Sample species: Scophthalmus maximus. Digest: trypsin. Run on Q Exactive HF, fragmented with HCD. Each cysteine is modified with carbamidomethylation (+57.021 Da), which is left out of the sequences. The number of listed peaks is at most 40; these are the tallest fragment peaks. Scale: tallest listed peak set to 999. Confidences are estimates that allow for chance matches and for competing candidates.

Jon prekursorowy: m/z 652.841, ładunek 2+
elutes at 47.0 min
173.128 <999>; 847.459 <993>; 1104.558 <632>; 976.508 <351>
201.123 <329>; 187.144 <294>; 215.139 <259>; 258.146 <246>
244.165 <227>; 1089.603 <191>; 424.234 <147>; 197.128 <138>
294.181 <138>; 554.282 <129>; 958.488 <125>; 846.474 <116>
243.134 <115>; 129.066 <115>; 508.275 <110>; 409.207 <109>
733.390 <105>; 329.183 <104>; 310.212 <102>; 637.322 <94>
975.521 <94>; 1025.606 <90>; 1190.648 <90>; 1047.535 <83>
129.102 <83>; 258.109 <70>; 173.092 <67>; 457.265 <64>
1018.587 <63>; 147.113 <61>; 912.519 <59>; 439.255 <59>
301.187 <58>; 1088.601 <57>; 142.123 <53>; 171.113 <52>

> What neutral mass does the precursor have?
Applying (m/z − 1.00728) × 2 yields 1303.667 Da.

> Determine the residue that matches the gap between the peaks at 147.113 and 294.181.
Gap of 147.068 observed, consistent with residue mass 147.068 for phenylalanine (F).

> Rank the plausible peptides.
SLGAEPLEVDFK
Confidence: very strong, 99%
Also possible: none close

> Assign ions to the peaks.
  147.113 y1 +K
  294.181 y2 +F
  409.207 y3 +D
  508.275 y4 +V
  637.322 y5 +E
  847.459 y7 +PL
  424.234 y7++
  976.508 y8 +E
  1047.535 y9 +A
  1104.558 y10 +G
  201.123 b2 +SL
  258.146 b3 +G
  329.183 b4 +A
  129.102 y1-H2O
  733.390 y6-NH3
  958.488 y8-H2O
  173.128 a2
  301.187 a4
  129.066 internal GA
  171.113 internal LG
  243.134 internal LE
  258.109 internal GAE
  439.255 internal PLEV
  554.282 internal PLEVD
Likely interfering peptide: ITLEIM(ox)TLQPK/2 at m/z 651.87, with b2 215.139, y2 244.165, b4 457.265, y7 846.474, y8 975.521, y9 1088.601